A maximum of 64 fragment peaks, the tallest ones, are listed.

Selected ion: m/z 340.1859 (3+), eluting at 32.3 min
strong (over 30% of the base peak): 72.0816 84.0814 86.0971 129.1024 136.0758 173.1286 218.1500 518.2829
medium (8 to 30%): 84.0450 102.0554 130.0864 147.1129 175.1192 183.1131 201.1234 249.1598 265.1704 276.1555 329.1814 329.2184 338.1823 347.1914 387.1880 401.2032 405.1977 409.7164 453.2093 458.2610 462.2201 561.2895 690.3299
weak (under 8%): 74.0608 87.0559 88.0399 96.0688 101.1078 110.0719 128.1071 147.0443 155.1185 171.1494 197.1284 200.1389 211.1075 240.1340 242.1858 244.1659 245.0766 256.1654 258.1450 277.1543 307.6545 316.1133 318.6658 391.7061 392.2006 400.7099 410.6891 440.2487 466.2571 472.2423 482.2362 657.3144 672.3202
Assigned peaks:
mz,ion
72.0816,imm V
74.0608,y1²⁺
84.0450,imm E-H2O
84.0814,imm K-NH3
86.0971,imm L/I
88.0399,imm D
101.1078,imm K
102.0554,imm E
129.1024,y1-H2O
130.0864,y1-NH3
147.1129,y1
173.1286,a2
183.1131,b2-H2O
200.1389,y2-H2O
201.1234,b2
218.1500,y2
240.1340,internal KE-H2O
242.1858,internal IK
245.0766,internal DE
258.1450,internal KE
316.1133,internal DEA
329.1814,y3-H2O
329.2184,b3
347.1914,y3
392.2006,b7-H2O²⁺
400.7099,y7-H2O²⁺
401.2032,b7²⁺
409.7164,y7²⁺
440.2487,b4-H2O
458.2610,b4
462.2201,y4
466.2571,y8²⁺
472.2423,internal KEVD
561.2895,y5
672.3202,y6-H2O
690.3299,y6
Suggested sequence: SIKEVDEAK
Estimated probability: 99%
Mods: none
Theoretical neutral mass: 1017.5342 Da
Share of listed intensity explained: 67%
From protein: Calpastatin (CAST, P20810)
Species: Homo sapiens
Neutral mass: 1017.536 Da

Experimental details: The material is from Homo sapiens. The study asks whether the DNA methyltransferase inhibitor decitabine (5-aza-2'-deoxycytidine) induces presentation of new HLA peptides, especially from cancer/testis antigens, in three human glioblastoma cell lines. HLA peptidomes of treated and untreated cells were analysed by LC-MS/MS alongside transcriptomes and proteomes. Conditions of this sample: material: glioblastoma cell line cells. Fragmentation was done with HCD.